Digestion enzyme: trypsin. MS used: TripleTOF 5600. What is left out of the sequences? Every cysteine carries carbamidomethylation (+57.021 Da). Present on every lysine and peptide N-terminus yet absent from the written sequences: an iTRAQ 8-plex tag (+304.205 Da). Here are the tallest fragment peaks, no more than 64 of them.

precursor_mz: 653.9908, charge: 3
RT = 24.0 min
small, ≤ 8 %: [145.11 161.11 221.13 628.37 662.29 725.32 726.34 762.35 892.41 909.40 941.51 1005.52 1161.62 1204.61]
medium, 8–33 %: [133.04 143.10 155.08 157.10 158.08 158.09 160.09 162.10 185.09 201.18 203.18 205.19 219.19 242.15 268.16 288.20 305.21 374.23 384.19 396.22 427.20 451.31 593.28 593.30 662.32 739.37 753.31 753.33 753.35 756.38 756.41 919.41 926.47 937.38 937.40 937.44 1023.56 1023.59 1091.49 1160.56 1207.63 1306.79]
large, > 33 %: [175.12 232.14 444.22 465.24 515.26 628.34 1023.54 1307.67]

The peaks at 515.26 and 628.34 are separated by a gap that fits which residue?
It works out to 113.08, which fits leucine or isoleucine (L/I) (residue mass 113.08).

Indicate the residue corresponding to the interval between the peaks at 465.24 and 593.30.
gap=128.06; residue=glutamine (Q); residue mass=128.06

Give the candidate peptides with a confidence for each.
#1 CQCPSPGLQLAPDGR 99%

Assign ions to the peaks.
175.12 is y1; 232.14 is y2; 444.22 is y4; 515.26 is y5; 628.34 is y6; 756.41 is y7; 1023.56 is y10; 1207.63 is y12; 465.24 is b1; 593.30 is b2; 753.33 is b3; 937.40 is b5; 1091.49 is b7; 158.09 is y1-NH3; 739.37 is y7-NH3; 919.41 is b5-H2O; 268.16 is int(PGL); 396.22 is int(PGLQ); 133.04 is immonium C(cam)